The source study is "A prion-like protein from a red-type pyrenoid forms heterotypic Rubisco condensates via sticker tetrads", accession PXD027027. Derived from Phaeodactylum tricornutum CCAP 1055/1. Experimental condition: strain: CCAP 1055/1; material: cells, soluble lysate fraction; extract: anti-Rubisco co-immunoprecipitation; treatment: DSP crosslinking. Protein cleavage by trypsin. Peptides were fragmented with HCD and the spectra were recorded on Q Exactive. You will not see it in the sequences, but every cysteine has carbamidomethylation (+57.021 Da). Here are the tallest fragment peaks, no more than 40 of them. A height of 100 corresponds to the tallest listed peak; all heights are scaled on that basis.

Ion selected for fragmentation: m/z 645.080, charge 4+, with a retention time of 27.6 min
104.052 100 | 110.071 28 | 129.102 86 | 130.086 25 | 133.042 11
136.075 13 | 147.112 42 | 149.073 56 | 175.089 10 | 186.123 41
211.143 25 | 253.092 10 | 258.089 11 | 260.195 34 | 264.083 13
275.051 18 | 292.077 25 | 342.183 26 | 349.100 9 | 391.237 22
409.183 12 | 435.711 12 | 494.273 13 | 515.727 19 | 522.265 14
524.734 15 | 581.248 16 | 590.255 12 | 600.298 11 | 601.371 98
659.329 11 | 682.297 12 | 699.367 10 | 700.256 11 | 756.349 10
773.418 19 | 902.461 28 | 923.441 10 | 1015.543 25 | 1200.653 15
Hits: {"MCGVDHIHAGTVVGKLEGDPLMIK": "very strong, 99%"}
Modified residues: only the fixed ones
Monoisotopic mass: 2576.2913 Da
Matched intensity: 76%
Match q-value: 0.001
Source protein: Ribulose bisphosphate carboxylase large chain (rbcL, Q9TK52)
Position in protein: 323-346
Observed mass: 2576.291 Da
Residues the ladder does not order: M1-C2, V4-H6, I7-T11, G14-K15, G18-D19, P20-L21
Ion assignments: imm. M = 104.052 | imm. H = 110.071 | y1-H2O = 129.102 | y1-NH3 = 130.086 | imm. C(cam) = 133.042 | y1 = 147.112 | GK internal = 186.123 | PL internal = 211.143 | DH internal = 253.092 | y2 = 260.195 | a2 = 264.083 | b2 = 292.077 | PLM internal = 342.183 | b3 = 349.100 | y3 = 391.237 | GVDH internal = 409.183 | b11-H2O²⁺ = 581.248 | b11²⁺ = 590.255 | y5 = 601.371 | y6-NH3 = 699.367 | b6 = 700.256 | y7 = 773.418 | y8 = 902.461 | y9 = 1015.543 | y11 = 1200.653